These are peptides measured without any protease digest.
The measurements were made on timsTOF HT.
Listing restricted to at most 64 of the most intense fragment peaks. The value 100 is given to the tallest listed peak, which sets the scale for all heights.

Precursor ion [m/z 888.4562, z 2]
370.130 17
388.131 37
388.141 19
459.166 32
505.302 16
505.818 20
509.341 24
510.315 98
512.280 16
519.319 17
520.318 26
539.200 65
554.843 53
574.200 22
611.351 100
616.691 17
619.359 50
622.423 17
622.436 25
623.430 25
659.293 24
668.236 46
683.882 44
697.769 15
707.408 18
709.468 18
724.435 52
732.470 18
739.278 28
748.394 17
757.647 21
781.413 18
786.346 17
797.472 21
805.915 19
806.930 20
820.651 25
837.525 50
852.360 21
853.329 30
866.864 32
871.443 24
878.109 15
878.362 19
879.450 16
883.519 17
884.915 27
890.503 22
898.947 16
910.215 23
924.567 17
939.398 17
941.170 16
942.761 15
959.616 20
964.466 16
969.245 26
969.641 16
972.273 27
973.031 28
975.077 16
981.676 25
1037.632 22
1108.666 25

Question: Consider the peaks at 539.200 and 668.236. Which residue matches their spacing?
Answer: They sit 129.036 apart, and that matches glutamate (E) (residue mass 129.043).

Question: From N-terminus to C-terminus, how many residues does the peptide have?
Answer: 16 amino acid residues.

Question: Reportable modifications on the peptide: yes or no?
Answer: None.

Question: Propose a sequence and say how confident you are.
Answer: NTPKAVLLSLAEEEDF
Confidence: 0.99

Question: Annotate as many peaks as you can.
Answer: 611.351: b6 | 510.315: b10-H2O 2+ | 539.200: y4 | 554.843: b11 2+ | 724.435: b7 | 837.525: b8 | 619.359: b12 2+ | 668.236: y5 | 683.882: b13 2+ | 388.131: int EEE | 739.278: y6 | 1108.666: b11 | 509.341: int PKAVL | 1037.632: b10 | 852.360: y7 | 805.915: b15 2+ | 707.408: b7-NH3 | 748.394: b14 2+ | 939.398: y8 | 924.567: b9 | 519.319: b10 2+ | 512.280: b5 | 879.450: prec-H2O 2+

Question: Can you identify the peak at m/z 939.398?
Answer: Peak m/z 939.398 -> y8: the last 8 residues (SLAEEEDF), charge 1+.

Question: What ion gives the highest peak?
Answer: m/z 611.351 is labelled b6, which refers to the first 6 residues (NTPKAV), charge 1+.